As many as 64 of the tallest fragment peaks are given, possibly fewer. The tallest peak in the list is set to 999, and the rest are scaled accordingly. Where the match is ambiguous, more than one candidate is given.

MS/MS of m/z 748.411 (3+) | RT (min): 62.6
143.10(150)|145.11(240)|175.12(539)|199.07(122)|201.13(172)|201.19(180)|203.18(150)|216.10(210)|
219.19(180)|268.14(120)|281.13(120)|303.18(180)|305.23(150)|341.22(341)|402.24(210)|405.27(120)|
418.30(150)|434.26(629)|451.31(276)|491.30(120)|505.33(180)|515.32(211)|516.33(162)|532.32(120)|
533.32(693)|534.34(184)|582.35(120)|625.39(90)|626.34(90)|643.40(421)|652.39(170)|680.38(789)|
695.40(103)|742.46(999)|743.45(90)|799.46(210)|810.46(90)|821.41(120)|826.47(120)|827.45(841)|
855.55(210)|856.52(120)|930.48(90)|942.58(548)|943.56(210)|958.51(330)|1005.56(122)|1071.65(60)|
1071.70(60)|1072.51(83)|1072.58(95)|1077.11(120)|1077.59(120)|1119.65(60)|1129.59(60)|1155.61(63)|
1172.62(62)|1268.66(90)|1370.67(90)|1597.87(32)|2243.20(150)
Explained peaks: y1 +R = 175.12, y2 +Q = 303.18, y3 +V = 402.24, y4 +L = 515.32, y6 +VQ = 742.46, y7 +I = 855.55, y8 +S = 942.58, b1 +[iTRAQ8plex]-E = 434.26, b2 +V = 533.32, b3 +F = 680.38, b4 +F = 827.45, b5 +M = 958.51, b9-H2O = 1370.67, a2 = 505.33, a3 = 652.39, internal IVQ = 341.22
Matches: {"[iTRAQ8plex]-EVFFMNTQSIVQLVQR": "very strong"}
Calculated mass: 2242.2087 Da | Intensity explained: 54% | Bonds covered: 12 of 15 | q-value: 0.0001 | From protein: Acetyl-CoA carboxylase 1 (ACACA, Q13085) | Location: 959-974 | Organism: Homo sapiens

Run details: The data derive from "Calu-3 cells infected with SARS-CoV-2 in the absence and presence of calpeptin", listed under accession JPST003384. Taxonomy: Homo sapiens. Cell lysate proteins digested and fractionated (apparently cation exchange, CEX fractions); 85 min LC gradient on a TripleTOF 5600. Sample conditions: strain: Calu-3; material: cells. Peptides were produced with trypsin as the protease. Run on TripleTOF 5600.